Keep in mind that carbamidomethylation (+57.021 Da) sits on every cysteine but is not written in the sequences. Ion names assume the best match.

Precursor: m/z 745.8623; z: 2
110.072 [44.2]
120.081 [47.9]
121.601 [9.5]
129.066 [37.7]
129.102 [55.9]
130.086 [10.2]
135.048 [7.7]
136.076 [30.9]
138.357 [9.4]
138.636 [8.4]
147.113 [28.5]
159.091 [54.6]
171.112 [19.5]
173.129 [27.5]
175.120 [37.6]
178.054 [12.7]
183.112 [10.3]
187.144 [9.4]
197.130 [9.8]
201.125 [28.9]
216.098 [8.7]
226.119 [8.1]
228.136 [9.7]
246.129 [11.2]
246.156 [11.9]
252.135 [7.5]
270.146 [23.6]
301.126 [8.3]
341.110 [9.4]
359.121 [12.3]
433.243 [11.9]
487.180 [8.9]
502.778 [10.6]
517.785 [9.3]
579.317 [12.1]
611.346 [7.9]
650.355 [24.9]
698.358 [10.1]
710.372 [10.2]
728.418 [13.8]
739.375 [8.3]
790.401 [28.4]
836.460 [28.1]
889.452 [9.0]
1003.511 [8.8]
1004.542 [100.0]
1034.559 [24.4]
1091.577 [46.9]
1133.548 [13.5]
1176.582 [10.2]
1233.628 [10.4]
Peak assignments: 147.113 is y1, 579.317 is y5, 650.355 is y6, 836.460 is y8, 1004.542 is y10, 502.778 is y10(2+), 1176.582 is y12, 1233.628 is y13, 129.066 is b2, 487.180 is b6, 129.102 is y1-18, 130.086 is y1-17, 359.121 is internal EGGD, 120.081 is imm(F)
Rank 1: GAEGGDPASVAFDAVK
P(correct): 99%
Share of listed intensity explained: 39%; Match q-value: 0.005; Protein: Signal recognition particle receptor FtsY (ftsY, Q0RDN9); Protein's organism: Frankia alni; Stretches of unproven order: G1-A2, G5-D6, P7-A8, S9-V10, F12-V15

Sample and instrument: The sample originates from Frankia alni. Digestion protease: trypsin. Data acquired on Q Exactive HF.